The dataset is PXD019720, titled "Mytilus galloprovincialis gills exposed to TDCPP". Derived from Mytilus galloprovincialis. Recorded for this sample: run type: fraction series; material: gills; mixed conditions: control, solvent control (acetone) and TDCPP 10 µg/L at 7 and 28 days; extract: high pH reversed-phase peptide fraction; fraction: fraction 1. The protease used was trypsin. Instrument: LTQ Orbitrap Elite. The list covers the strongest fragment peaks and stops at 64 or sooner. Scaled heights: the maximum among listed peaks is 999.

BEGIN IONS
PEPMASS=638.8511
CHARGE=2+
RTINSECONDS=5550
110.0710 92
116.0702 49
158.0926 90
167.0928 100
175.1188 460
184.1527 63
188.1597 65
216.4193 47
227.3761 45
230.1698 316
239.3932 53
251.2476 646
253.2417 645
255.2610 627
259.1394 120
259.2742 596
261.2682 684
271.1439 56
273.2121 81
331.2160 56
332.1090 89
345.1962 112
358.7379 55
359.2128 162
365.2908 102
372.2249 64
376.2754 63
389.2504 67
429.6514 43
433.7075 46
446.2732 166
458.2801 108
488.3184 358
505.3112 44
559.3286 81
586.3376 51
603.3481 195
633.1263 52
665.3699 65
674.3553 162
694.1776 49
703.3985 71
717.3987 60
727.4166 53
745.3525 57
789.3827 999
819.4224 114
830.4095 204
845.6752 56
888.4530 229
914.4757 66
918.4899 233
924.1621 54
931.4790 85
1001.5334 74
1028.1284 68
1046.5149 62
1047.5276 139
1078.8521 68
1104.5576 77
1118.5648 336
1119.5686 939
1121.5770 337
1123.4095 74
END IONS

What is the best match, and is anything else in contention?
* (+229.16)-EVTDDVLTR (prob. 99%)

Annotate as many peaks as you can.
175.1188: y1+
389.2504: y3+
488.3184: y4+
603.3481: y5+
819.4224: y7+
918.4899: y8+
359.2128: b1+
458.2801: b2+
559.3286: b3+
674.3553: b4+
789.3827: b5+
888.4530: b6+
1001.5334: b7+
158.0926: y1-NH3+
259.1394: y2-NH3+
372.2249: y3-NH3+
331.2160: a1+
332.1090: int. TDD
230.1698: tag ion

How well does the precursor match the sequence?
Taking 638.8509 as the calculated m/z, the error equals +0.2 ppm.

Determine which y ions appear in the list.
y1, y3, y4, y5, y7 and y8.